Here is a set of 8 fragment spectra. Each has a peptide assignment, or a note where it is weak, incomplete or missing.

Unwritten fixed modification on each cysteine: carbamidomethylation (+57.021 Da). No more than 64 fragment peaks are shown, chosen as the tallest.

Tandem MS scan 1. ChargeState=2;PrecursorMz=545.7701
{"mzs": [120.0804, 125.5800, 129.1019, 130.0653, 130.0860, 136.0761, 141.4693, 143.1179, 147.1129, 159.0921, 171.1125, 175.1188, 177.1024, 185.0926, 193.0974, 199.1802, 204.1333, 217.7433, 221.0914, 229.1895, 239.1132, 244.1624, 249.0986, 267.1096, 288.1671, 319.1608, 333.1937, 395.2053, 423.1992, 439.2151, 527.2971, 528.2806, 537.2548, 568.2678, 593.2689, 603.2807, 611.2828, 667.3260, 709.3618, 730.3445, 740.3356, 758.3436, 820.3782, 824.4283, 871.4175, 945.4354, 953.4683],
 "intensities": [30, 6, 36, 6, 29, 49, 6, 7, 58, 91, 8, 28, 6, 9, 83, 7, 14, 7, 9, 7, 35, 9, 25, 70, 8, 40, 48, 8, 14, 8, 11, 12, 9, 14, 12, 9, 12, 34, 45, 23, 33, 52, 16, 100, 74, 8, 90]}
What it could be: {"HEGVTSFWK": 0.99}
Peaks accounted for:
  147.1129 y1
  333.1937 y2
  824.4283 y7
  953.4683 y8
  267.1096 b2
  423.1992 b4
  611.2828 b6
  758.3436 b7
  129.1019 y1-H2O
  130.0860 y1-NH3
  249.0986 b2-H2O
  593.2689 b6-H2O
  740.3356 b7-H2O
  239.1132 a2
  395.2053 a4
  537.2548 p-NH3²⁺
  120.0804 F immonium
  159.0921 W immonium

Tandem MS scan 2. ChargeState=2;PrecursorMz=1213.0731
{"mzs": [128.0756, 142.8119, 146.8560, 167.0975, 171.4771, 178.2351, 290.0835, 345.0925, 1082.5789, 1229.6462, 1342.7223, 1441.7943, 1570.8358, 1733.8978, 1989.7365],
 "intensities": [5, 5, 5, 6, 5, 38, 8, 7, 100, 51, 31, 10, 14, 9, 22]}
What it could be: {"ECCELYEVLFPNVQLMPGAR": 0.90}
Peaks accounted for:
  1082.5789 y10
  1229.6462 y11
  1342.7223 y12
  1441.7943 y13
  1570.8358 y14
  1733.8978 y15
  290.0835 b2

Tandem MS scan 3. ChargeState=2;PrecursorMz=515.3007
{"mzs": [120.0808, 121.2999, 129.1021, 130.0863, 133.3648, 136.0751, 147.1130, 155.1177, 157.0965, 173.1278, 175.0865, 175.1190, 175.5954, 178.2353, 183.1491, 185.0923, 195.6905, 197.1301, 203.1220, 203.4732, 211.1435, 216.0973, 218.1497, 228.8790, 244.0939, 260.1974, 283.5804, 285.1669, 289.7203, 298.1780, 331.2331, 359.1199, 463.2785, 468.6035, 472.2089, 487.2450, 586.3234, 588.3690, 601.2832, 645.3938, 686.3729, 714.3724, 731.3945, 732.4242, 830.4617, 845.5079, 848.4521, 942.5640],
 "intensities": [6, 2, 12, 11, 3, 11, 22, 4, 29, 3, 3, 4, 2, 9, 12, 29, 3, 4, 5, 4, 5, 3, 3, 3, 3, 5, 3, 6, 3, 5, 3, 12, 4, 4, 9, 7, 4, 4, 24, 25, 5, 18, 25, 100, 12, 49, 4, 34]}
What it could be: {"SPLSGLTNIK": 0.99}
Peaks accounted for:
  147.1130 y1
  260.1974 y2
  588.3690 y5
  645.3938 y6
  732.4242 y7
  845.5079 y8
  942.5640 y9
  185.0923 b2
  298.1780 b3
  129.1021 y1-H2O
  130.0863 y1-NH3
  157.0965 a2
  183.1491 internal PL-CO
  211.1435 internal PL
  216.0973 internal TN

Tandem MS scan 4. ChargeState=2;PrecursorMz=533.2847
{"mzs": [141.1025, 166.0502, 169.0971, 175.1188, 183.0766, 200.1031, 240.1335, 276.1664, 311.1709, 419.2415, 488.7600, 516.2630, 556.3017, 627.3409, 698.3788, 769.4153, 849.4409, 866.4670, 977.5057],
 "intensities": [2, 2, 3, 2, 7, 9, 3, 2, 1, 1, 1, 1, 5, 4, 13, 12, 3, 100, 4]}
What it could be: {"AQPAAAHMLR": 0.99}
Peaks accounted for:
  175.1188 y1
  419.2415 y3
  556.3017 y4
  627.3409 y5
  698.3788 y6
  769.4153 y7
  866.4670 y8
  200.1031 b2
  849.4409 y8-NH3
  977.5057 y9-NH3
  183.0766 b2-NH3
  141.1025 internal PA-CO
  169.0971 internal PA
  240.1335 internal PAA
  311.1709 internal PAAA

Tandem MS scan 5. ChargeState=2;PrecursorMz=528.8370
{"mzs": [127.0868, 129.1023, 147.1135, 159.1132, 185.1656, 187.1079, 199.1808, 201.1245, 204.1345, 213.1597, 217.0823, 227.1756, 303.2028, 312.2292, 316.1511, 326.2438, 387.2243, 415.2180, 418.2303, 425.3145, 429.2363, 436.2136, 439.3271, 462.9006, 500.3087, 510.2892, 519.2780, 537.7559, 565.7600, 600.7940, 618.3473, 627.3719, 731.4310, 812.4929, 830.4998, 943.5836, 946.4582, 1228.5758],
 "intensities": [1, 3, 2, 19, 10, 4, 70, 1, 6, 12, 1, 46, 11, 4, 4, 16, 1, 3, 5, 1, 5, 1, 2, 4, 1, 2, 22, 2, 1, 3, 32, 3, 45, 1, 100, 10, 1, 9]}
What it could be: {"IIVLVTDVGK": 0.99}
Peaks accounted for:
  147.1135 y1
  204.1345 y2
  303.2028 y3
  418.2303 y4
  519.2780 y5
  618.3473 y6
  731.4310 y7
  830.4998 y8
  943.5836 y9
  227.1756 b2
  326.2438 b3
  439.3271 b4
  129.1023 y1-H2O
  187.1079 y2-NH3
  812.4929 y8-H2O
  199.1808 a2
  185.1656 internal IV-CO
  201.1245 internal VT
  213.1597 internal IV
  217.0823 internal TD
  312.2292 internal VLV
  316.1511 internal VTD
  415.2180 internal VTDV
  425.3145 internal IVLV
  429.2363 internal LVTD

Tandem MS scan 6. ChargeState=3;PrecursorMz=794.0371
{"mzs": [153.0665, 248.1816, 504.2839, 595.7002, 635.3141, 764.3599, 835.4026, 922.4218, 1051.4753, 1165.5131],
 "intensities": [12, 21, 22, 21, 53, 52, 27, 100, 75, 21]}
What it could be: {"ADPSWEGATSTLLESAEMTVER": 0.90}
Peaks accounted for:
  504.2839 y4
  635.3141 y5
  764.3599 y6
  835.4026 y7
  922.4218 y8
  1051.4753 y9

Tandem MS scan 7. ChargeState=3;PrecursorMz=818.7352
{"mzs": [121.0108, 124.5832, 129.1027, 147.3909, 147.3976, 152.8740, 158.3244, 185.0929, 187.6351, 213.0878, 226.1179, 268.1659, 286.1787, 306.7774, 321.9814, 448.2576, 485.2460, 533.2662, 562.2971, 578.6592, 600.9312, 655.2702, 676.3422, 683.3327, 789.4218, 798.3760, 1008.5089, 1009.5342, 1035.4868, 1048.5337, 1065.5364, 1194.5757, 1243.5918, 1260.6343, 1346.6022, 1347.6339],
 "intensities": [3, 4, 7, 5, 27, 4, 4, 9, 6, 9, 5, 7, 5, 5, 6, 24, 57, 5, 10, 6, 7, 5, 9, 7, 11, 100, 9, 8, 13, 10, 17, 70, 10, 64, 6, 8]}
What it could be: {"RVGGDPTDPLGEPDGTTINNPGFK": 0.90}
Peaks accounted for:
  448.2576 y4
  562.2971 y5
  676.3422 y6
  789.4218 y7
  1048.5337 y10
  1260.6343 y12
  485.2460 b5
  798.3760 b8
  1008.5089 b10
  1065.5364 b11
  533.2662 b11²⁺
  1194.5757 b12
  129.1027 y1-H2O
  1243.5918 y12-NH3
  185.0929 internal DP-CO
  213.0878 internal DP
  268.1659 internal PLG

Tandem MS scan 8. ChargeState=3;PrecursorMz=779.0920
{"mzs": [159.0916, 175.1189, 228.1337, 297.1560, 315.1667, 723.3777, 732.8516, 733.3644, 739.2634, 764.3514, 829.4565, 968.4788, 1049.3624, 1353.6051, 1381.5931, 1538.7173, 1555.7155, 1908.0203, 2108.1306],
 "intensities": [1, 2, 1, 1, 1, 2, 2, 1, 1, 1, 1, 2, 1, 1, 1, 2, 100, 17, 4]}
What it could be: {"VQSLPGPPTEVRPSEITATTVR": 0.60}
Peaks accounted for:
  175.1189 y1
  1908.0203 y18
  2108.1306 y20
  228.1337 b2
  315.1667 b3
  297.1560 b3-H2O

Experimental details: Species in the dataset: Spodoptera frugiperda and Trichoplusia ni. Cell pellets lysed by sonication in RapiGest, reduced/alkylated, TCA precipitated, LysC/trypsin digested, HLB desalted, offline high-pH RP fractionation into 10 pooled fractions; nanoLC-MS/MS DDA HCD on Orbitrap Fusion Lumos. The peptides result from digestion with trypsin. Fragment m/z values are singly charged equivalents where a charge could be assigned, and as recorded otherwise.